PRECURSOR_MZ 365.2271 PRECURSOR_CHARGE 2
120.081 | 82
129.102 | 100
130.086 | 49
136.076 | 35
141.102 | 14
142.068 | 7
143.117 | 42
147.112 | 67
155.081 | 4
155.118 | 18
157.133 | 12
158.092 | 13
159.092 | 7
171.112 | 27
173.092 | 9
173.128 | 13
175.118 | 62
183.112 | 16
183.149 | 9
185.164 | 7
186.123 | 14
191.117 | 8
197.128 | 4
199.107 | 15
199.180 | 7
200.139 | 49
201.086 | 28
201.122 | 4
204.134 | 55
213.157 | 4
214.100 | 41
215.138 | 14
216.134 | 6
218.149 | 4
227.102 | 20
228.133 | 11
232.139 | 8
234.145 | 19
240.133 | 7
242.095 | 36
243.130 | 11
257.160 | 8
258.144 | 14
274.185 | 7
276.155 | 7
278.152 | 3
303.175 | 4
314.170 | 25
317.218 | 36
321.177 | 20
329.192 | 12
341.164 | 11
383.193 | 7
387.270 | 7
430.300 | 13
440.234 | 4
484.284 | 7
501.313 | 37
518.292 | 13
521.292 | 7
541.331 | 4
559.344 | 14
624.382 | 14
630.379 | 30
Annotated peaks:
129.10  y1-H2O
130.09  y1-NH3
143.12  a2
147.11  y1
171.11  b2
186.12  y2-H2O
204.13  y2
314.17  int AEL
317.22  y3
430.30  y4
541.33  y5-H2O
559.34  y5
630.38  y6
Proposed peptides:
- VAELLGK: 99%
Modified residues: none
Theoretical neutral mass: 728.4432 Da
Mass error: -4.9 ppm
Share of listed intensity explained: 38%
Bonds covered: 6 of 6
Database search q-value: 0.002
Protein: Tudor domain-containing protein 7 (Tdrd7, Q8K1H1)
Residues: 333-339
Taxon: Mus musculus
Order not shown by the fragments: none

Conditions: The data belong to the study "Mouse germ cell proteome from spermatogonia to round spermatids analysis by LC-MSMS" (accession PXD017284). This one is from Mus musculus. Recorded for this sample: material: male germ cells; fraction: fraction 3. Proteins were digested with trypsin. Instrument: Q Exactive HF, HCD.